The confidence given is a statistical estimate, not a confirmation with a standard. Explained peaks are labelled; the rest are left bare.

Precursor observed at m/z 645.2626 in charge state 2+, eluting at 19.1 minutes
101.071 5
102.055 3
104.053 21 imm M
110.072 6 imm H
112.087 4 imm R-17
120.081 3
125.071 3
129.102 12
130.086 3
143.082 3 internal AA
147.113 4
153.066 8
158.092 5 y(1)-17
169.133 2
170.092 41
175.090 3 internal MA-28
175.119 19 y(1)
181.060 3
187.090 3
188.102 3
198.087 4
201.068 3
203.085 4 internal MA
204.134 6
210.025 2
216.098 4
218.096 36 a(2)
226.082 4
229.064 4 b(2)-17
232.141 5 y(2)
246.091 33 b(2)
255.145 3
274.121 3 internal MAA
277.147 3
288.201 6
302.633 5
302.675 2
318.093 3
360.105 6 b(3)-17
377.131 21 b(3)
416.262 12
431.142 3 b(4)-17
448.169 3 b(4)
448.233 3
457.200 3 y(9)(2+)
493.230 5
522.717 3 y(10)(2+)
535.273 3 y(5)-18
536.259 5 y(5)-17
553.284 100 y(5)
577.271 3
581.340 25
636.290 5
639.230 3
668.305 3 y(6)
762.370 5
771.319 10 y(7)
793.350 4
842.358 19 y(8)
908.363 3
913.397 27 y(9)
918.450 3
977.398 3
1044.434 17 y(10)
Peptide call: NMMAACDPSHGR
Probability correct: 99%
Next best: none
Precursor error: -0.3 ppm | Bonds covered: 8 of 11 | Neutral mass: 1288.511 Da | Order taken from the database: N1-M2, P8-H10

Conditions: Taxon: Echinococcus multilocularis. The protease used was trypsin. Precursor fragmentation: HCD.